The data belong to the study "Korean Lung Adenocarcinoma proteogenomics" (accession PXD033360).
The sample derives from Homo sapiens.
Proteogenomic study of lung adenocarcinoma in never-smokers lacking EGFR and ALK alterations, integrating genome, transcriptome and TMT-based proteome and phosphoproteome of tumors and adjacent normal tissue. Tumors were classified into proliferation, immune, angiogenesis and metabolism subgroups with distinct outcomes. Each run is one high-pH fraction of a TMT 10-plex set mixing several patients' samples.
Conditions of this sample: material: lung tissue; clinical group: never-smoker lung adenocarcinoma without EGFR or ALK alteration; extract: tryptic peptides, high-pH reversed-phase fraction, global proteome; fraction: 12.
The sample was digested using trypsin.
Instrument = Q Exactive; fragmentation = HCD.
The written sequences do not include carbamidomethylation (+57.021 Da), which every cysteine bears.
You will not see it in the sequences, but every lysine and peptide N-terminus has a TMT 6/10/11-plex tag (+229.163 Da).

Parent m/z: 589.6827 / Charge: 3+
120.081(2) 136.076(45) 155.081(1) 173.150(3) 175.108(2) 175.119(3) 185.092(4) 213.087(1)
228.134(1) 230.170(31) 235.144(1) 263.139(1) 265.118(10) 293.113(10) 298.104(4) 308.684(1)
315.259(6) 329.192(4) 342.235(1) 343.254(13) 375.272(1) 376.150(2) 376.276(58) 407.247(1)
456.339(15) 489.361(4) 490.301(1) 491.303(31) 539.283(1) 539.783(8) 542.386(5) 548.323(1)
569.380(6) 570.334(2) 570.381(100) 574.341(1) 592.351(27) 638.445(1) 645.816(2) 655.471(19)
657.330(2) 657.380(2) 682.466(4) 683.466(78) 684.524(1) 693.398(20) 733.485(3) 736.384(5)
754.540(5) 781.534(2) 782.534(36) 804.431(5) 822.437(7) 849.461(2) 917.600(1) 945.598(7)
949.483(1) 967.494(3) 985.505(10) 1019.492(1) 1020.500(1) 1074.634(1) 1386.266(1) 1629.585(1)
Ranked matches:
- LLNLVYETTDK [0.99]
PTMs: only the fixed ones
Calculated mass: 1766.0231 Da
Precursor mass error: +1.8 ppm
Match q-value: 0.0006
Protein: Anterior gradient protein 2 homolog (AGR2, O95994)
Residues: 106-116
Organism: Homo sapiens
Residues the ladder does not order: none
Marked peaks: 136.076 = imm Y; 228.134 = int LN; 230.170 = cleaved tag; 235.144 = int VY-CO; 263.139 = int VY; 265.118 = int YE-CO; 293.113 = int YE; 315.259 = a1+; 343.254 = b1+; 376.276 = y1+; 456.339 = b2+; 491.303 = y2+; 542.386 = a3+; 570.381 = b3+; 574.341 = y3-H2O+; 592.351 = y3+; 655.471 = a4+; 683.466 = b4+; 693.398 = y4+; 754.540 = a5+; 782.534 = b5+; 804.431 = y5-H2O+; 822.437 = y5+; 917.600 = a6+; 945.598 = b6+; 967.494 = y6-H2O+; 985.505 = y6+; 1074.634 = b7+